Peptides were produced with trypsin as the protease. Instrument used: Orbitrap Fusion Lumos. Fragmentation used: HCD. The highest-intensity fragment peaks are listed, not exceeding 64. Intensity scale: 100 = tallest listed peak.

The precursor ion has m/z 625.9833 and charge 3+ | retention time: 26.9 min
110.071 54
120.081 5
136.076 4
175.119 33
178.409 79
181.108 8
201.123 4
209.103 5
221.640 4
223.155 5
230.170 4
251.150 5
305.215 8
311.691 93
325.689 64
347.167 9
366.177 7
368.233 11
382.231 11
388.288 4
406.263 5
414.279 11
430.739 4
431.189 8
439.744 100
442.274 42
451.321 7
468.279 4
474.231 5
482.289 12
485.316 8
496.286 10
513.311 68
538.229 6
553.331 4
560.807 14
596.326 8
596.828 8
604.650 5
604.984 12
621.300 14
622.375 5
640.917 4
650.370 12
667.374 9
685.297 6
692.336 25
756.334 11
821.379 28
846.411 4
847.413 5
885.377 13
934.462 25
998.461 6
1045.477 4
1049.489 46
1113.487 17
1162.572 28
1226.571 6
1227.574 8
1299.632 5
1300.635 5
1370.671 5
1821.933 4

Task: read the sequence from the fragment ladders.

The uncharged mass of the precursor at m/z 625.9833 (3+) is 1874.928 Da.

y ladder as read from the C-terminus, with water plus a proton (19.018) as the base:
y1 175.119: +156.101 = R
y 538.229: +363.110 = a gap (residues unknown)
y 685.297: +147.068 = F
y 756.334: +71.037 = A
y 885.377: +129.043 = E
y 998.461: +113.084 = L/I
y 1113.487: +115.026 = D
y 1226.571: +113.084 = L/I
Mass difference, last y ion to MH+: 649.36 = a gap (residues unknown)

b fragments, read from the N-terminus, starting with one proton (1.007):
b1 442.274: +441.267 = H with the terminal +304.21
b2 513.311: +71.037 = A
b3 650.370: +137.059 = H

These singly charged ions give only part of the sequence: (tmtpro)-HAHLDLEAF[363.110 Da]R. Mass does not tell L from I, so L stands for either.

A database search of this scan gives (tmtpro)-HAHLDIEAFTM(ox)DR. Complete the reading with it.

363.110 = TM(ox)D (calculated 363.110)
The whole peptide comes to 1874.927 Da, against 1874.928 measured.

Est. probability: 99%
Annotation: 175.119 y1 +R | 538.229 y4 +TM(ox)D | 685.297 y5 +F | 756.334 y6 +A | 885.377 y7 +E | 998.461 y8 +I | 1113.487 y9 +D | 1226.571 y10 +L | 442.274 b1 +(tmtpro)-H | 221.640 b1++ | 513.311 b2 +A | 650.370 b3 +H | 325.689 b3++ | 382.231 b4++ +L | 439.744 b5++ +D | 496.286 b6++ +I | 560.807 b7++ +E | 596.326 b8++ +A | 474.231 y4-CH4SO | 621.300 y5-CH4SO | 692.336 y6-CH4SO | 821.379 y7-CH4SO | 934.462 y8-CH4SO | 1049.489 y9-CH4SO | 1162.572 y10-CH4SO | 1299.632 y11-CH4SO | 1370.671 y12-CH4SO | 430.739 b5-H2O++ | 414.279 a1 | 485.316 a2 | 622.375 a3 | 604.650 prec-CH4SO+++ | 181.108 int. AH-CO | 209.103 int. AH | 223.155 int. HL-CO | 251.150 int. HL | 366.177 int. HLD | 110.071 imm(H) | 120.081 imm(F) | 305.215 whole tag | 596.828 b8++ isotope | 1227.574 y10 isotope | 1300.635 y11-CH4SO isotope